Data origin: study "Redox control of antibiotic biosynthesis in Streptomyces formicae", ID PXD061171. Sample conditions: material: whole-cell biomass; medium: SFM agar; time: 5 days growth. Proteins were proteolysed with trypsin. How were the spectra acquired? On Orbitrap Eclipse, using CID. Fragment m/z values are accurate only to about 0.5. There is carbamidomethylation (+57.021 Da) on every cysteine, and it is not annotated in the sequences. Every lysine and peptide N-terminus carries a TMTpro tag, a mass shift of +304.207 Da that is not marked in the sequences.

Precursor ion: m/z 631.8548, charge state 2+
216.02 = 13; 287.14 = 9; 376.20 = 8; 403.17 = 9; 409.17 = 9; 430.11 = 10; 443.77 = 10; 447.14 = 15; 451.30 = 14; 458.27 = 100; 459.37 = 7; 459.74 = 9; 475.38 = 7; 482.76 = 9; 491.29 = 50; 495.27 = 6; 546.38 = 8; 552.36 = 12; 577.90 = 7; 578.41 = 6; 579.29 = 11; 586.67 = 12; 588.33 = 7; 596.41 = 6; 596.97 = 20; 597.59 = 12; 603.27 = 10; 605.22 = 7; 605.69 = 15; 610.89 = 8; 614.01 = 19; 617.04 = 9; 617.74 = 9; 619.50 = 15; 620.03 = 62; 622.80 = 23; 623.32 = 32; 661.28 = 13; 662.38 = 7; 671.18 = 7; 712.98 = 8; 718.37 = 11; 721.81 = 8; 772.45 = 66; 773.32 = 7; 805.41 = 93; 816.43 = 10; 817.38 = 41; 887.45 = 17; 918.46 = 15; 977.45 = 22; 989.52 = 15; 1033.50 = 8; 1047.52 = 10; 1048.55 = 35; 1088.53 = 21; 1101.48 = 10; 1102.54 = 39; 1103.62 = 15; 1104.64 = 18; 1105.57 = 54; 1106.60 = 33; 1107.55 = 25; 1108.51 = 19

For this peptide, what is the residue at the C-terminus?
R = arginine.

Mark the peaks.
mz,ion
287.14,y5^2
376.20,b1
458.27,y4
459.37,y4 iso1
491.29,b2
623.32,prec-H2O^2
772.45,y7
773.32,y7 iso1
805.41,b5
887.45,y8
918.46,b6
989.52,b7
1088.53,b8

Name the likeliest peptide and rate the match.
  ADAQDLAVR | confident, 99%